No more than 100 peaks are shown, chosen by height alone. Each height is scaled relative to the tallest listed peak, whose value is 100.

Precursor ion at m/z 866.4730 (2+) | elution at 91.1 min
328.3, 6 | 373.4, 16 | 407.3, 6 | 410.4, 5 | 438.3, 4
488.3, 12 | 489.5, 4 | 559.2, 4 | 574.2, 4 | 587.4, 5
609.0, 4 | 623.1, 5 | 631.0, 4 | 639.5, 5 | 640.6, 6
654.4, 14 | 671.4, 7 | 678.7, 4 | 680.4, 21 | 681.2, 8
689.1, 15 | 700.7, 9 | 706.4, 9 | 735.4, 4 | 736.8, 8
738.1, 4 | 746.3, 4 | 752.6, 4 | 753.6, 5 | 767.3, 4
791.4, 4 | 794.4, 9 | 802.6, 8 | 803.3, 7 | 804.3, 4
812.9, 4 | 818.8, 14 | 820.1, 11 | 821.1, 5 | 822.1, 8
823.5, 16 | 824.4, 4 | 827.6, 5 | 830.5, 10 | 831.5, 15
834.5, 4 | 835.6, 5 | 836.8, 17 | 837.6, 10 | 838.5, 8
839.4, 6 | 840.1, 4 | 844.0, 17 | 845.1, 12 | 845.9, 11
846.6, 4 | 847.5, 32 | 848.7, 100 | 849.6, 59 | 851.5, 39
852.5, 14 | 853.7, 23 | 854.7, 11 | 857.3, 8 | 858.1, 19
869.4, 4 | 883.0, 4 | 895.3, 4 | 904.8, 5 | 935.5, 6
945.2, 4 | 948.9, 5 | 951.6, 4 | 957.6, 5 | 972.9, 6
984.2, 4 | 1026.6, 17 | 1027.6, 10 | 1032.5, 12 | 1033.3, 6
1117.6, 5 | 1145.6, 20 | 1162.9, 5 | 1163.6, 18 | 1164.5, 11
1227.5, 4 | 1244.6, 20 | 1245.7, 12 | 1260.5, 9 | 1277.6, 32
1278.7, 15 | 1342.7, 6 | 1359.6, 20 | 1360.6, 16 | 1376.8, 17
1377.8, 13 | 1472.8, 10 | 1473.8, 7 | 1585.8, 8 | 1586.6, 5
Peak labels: 373.4 is y3 +LLK | 488.3 is y4 +D | 587.4 is y5 +V | 1026.6 is y8 +YYL | 1163.6 is y9 +H | 1277.6 is y10 +N | 1376.8 is y11 +V | 689.1 is y11²⁺ | 802.6 is y13²⁺ +NI | 706.4 is b7 | 869.4 is b8 +Y | 1032.5 is b9 +Y | 1145.6 is b10 +L | 1244.6 is b11 +V | 1359.6 is b12 +D | 1585.8 is b14 +LL | 1260.5 is y10-NH3 | 438.3 is b5-NH3 | 851.5 is b8-H2O | 1227.5 is b11-NH3 | 1472.8 is b13 or y12-NH3 | 857.3 is prec-H2O²⁺ | 489.5 is y4 M+1 | 852.5 is b8-H2O M+1 | 1027.6 is y8 M+1 | 1033.3 is b9 M+1 | 1164.5 is y9 M+1 | 1245.7 is b11 M+1 | 1278.7 is y10 M+1 | 1360.6 is b12 M+1 | 1377.8 is y11 M+1 | 1586.6 is b14 M+1
Shortlist:
1. AGNIVNHYYLVDLLK	near certain, 99%
Mods: none | Theoretical neutral mass: 1730.9356 Da | Error: -2.4 ppm | Bonds covered: 11 of 14 | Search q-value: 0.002 | Source protein: UDP-N-acetylglucosamine pyrophosphorylase (QRI1, P43123) | Position in protein: 324-338 | Protein's organism: Saccharomyces cerevisiae | Observed mass: 1730.931 Da

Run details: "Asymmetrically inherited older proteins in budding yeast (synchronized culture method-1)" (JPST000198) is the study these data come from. The sample is from Saccharomyces cerevisiae. Recorded for this sample: material: mother cells; treatment: alpha-factor synchronization; time: one cell cycle after G1 release; fraction: fraction 16. Protein cleavage by trypsin. The instrument was LTQ Orbitrap. MS2 resolution: low (0.5 m/z tolerance).